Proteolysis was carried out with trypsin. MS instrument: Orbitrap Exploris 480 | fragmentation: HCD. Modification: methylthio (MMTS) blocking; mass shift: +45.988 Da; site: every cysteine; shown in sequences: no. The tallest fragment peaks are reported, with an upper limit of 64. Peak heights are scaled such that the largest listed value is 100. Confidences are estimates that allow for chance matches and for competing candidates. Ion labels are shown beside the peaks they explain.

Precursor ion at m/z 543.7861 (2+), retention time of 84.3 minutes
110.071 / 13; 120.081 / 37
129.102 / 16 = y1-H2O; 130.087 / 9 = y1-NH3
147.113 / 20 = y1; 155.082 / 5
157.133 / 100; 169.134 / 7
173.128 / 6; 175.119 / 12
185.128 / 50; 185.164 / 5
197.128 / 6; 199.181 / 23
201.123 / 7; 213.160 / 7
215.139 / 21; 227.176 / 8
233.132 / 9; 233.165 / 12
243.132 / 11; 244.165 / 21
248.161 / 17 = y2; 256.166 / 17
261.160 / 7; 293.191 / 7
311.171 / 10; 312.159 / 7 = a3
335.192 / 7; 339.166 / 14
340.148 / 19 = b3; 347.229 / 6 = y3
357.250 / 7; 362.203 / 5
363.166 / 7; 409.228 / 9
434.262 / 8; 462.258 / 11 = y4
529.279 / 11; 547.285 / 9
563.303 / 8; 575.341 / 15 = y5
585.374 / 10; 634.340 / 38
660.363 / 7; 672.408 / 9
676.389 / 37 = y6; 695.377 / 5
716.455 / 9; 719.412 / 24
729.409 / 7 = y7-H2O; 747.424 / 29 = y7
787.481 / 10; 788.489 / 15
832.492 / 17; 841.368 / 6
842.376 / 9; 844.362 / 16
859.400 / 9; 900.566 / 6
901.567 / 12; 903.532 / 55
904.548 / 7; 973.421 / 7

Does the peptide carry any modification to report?
Affirmative: cyclisation to pyroglutamate on the N-terminus.

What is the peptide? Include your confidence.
{"[-17.0265]-QDLATLDVTK": "99%"}

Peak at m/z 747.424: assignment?
You are looking at y7 at m/z 747.424, which corresponds to the last 7 residues (ATLDVTK), charge 1+.